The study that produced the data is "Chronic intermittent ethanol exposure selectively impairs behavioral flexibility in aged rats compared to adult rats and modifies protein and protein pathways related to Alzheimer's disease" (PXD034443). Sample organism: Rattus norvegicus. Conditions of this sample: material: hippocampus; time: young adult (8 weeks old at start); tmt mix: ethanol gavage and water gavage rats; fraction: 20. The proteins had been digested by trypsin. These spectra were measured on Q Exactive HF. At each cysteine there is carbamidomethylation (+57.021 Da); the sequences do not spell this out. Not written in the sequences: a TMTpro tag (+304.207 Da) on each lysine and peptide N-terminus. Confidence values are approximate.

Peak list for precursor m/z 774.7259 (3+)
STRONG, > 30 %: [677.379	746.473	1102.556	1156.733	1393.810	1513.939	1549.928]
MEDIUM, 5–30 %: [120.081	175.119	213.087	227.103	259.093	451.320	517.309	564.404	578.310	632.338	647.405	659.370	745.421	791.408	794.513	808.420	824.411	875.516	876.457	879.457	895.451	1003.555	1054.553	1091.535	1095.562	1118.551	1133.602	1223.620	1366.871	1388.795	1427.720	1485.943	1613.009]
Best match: N(+0.98)GTVM(+15.99)APDLPEMLDLAGTR
Confidence: 70%
Close rivals: N(+0.98)GTVMAPDLP(+15.99)EMLDLAGTR [15%]
Too few site-determining ions to place the modification firmly.
Source protein: Microtubule-associated protein 2 (Map2, P15146); Protein's organism: Rattus norvegicus; Observed mass: 2321.156 Da
Peak annotations for the first candidate: 175.119 y1, 517.309 y5, 578.310 b3, 632.338 y6, 659.370 b4-H2O, 677.379 b4, 745.421 y7, 824.411 b5, 876.457 y8, 895.451 b6, 1102.556 y10, 1427.720 y13